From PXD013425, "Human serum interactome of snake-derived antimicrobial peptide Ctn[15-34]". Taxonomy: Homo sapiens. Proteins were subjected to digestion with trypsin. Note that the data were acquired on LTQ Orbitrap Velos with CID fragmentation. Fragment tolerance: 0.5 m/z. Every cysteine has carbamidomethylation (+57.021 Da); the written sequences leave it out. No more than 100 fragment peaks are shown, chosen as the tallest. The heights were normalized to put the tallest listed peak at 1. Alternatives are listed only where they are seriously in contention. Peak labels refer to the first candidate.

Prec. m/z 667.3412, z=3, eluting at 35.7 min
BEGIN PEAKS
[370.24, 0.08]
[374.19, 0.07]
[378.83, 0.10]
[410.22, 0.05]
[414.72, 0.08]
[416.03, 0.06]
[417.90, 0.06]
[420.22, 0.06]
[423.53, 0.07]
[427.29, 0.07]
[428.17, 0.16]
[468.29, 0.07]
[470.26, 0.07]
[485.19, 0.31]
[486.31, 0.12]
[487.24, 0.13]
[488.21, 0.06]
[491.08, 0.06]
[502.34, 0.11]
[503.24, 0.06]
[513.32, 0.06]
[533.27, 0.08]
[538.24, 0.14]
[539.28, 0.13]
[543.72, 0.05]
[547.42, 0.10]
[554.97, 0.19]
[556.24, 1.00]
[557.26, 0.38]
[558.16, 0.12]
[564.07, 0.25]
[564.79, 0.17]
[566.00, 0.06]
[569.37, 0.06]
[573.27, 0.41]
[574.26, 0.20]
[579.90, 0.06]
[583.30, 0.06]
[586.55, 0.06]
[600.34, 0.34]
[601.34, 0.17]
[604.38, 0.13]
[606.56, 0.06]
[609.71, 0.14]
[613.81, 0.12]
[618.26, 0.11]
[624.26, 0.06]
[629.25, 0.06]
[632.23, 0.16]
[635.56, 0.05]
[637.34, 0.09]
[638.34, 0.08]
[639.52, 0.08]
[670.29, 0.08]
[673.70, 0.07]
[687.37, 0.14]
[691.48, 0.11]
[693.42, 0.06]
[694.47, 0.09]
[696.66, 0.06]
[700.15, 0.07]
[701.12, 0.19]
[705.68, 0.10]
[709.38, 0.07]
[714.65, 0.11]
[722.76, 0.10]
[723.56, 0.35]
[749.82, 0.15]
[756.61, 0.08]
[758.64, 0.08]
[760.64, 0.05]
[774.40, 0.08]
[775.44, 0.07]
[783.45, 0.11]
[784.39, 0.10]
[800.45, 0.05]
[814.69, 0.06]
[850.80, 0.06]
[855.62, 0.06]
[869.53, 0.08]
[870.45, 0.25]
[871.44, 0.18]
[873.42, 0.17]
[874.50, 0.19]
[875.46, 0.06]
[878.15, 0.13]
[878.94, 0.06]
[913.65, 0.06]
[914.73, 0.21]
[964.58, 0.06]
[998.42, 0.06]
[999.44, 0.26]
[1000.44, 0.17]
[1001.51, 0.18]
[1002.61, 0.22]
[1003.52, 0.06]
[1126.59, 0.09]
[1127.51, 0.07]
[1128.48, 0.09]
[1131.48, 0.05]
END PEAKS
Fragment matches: 374.19 y3, 428.17 b9-H2O^2, 485.19 y4, 486.31 y4 13C, 487.24 b5, 538.24 y5-H2O, 556.24 y5, 557.26 y5 13C, 583.30 b6-NH3, 600.34 b6, 601.34 b6 13C, 613.81 y11^2, 637.34 y6-H2O, 670.29 b7-NH3, 687.37 b7, 701.12 y13^2, 722.76 b14^2, 758.64 b15^2, 774.40 b8, 783.45 y7, 870.45 y8, 873.42 b9, 878.15 b17^2, 914.73 y17^2, 999.44 y9, 1000.44 y9 13C, 1001.51 b10
Putative IDs: {"TAKDALSSVQESQVAQ[Ammonia-loss]QAR": 0.55, "TAKDALSSVQESQVAQQ[Ammonia-loss]AR": 0.10}
The site of the modification is ambiguous.